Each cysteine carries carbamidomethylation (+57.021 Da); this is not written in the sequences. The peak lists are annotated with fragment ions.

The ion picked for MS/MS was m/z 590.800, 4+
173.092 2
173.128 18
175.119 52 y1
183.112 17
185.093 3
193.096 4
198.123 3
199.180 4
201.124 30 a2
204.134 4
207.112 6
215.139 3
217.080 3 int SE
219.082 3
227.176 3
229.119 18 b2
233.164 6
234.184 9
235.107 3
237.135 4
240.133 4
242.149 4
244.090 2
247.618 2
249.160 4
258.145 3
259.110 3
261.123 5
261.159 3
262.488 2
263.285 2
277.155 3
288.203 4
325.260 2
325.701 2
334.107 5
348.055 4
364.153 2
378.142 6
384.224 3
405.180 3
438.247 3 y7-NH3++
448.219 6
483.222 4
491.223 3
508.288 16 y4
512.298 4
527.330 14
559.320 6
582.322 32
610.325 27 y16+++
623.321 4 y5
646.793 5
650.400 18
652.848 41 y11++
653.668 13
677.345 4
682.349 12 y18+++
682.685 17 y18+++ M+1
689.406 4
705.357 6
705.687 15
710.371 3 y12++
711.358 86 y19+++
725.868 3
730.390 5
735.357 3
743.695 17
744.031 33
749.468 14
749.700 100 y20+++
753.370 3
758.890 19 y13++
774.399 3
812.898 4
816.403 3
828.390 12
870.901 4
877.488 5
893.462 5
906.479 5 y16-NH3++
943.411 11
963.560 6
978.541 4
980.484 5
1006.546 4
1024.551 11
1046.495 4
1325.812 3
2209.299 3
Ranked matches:
  IDSSEGVRPDGFAHIRDFVSR - near certain, 99%
PTMs: none
Molecular formula: C102H158N32O33
Calculated monoisotopic mass: 2359.1669 Da
Protein's organism: Homo sapiens
Measured neutral mass: 2359.171 Da
Residues whose order the peaks leave open: S4-E5, G6-R8, G11-R16, F18-S20

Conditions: Origin (species): Homo sapiens. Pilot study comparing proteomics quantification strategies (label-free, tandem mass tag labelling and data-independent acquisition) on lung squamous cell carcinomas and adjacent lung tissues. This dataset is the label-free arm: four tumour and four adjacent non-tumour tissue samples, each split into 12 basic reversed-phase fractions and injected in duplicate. The sample: material: lung tissue; clinical group: lung squamous cell carcinoma tumor; method: label-free LC-MS/MS, Q Exactive, basic reversed-phase fractionation; fraction: bRPLC fraction 03. Fragmentation was done with HCD.